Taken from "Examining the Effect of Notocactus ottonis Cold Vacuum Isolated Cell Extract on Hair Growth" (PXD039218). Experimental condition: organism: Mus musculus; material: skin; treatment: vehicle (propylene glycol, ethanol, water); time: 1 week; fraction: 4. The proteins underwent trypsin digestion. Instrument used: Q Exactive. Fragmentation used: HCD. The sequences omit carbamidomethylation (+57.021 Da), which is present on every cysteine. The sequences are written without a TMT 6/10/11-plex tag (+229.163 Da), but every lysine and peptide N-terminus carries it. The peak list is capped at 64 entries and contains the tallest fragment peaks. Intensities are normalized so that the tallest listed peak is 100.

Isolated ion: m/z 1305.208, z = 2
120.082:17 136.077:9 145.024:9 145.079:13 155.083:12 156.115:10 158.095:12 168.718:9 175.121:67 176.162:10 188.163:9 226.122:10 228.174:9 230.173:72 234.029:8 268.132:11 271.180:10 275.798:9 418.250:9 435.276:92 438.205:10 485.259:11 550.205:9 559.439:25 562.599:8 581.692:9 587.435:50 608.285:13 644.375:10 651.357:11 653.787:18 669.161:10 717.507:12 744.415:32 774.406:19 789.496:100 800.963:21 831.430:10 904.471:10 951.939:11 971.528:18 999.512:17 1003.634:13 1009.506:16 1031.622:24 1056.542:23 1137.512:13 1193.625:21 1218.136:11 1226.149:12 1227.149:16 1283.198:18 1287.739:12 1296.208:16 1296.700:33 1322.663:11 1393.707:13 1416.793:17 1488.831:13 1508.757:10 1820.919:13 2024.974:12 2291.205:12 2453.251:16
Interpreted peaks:
- F immonium, 120.082
- y(1)-NH3, 158.095
- y(1), 175.121
- cleaved tag, 230.173
- y(2)-NH3, 271.180
- y(3)-NH3, 418.250
- y(3), 435.276
- a(1), 559.439
- b(1), 587.435
- y(5), 651.357
- b(10)++, 744.415
- b(3), 789.496
- b(11)++, 800.963
- b(14)-NH3++, 971.528
- a(5), 1003.634
- y(8), 1009.506
- b(5), 1031.622
- y(10), 1193.625
- b(18)++, 1218.136
- b(8), 1287.739
- parent-H2O++, 1296.208
- parent-NH3++, 1296.700
- y(11), 1322.663
- y(12), 1393.707
- b(9), 1416.793
- y(16), 1820.919
Candidate peptides:
1. KSDLEANAEALTQETDFLR | secure, 99%
PTMs: only the fixed ones | Theoretical neutral mass: 2608.3750 Da | Observed mass: 2608.401 Da | Order not fixed by the main ion series: S2-D3, L4-E5, A6-N7, T12-E14, T15-D16, F17-L18